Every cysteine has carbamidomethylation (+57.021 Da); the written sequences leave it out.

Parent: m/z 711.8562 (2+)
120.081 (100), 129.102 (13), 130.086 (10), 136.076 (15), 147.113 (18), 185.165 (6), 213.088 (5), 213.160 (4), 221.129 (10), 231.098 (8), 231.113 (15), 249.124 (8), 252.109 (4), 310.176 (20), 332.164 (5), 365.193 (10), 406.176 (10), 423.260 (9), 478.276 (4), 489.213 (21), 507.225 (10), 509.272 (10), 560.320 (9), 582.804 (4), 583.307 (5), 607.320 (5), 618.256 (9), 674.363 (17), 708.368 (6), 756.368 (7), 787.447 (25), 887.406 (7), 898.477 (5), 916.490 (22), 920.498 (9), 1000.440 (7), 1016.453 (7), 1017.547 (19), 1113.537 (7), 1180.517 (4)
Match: [Gln->pyro-Glu]-QFFTELNHLYK
Assignment confidence: 0.99
Molecular formula: C69H95N15O18; Precursor mass error: -0.1 ppm; Matched intensity: 82%; Bonds covered: 9 of 10; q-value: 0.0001; Species: Synechocystis sp.; Stretches of unproven order: Q1-F2
Peaks accounted for:
F immonium	120.08
y1-18	129.10
y1-17	130.09
Y immonium	136.08
y1	147.11
int. TE-18	213.09
int. FT-28	221.13
int. TE	231.10
a2	231.11
int. FT	249.12
int. NH	252.11
y2	310.18
int. LNH	365.19
b3	406.18
y3	423.26
int. LNHL	478.28
b4-18	489.21
b4	507.23
y8(2+)	509.27
y4	560.32
y9(2+)	582.80
y9(2+) 13C	583.31
b5-18	618.26
y5	674.36
y6	787.45
y7-18	898.48
y7	916.49
b9	1113.54

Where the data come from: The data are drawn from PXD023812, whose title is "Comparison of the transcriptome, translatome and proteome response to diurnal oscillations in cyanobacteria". Sample: Synechocystis sp. PCC 6803 substr. GT-I. Sample conditions: strain: PCC 6803 substrain GT-I; material: cells; medium: BG-11; setting: turbidostat photobioreactor, artificial day-night light regime, 7% CO2. Digested with trypsin. Setup: Q Exactive HF, HCD.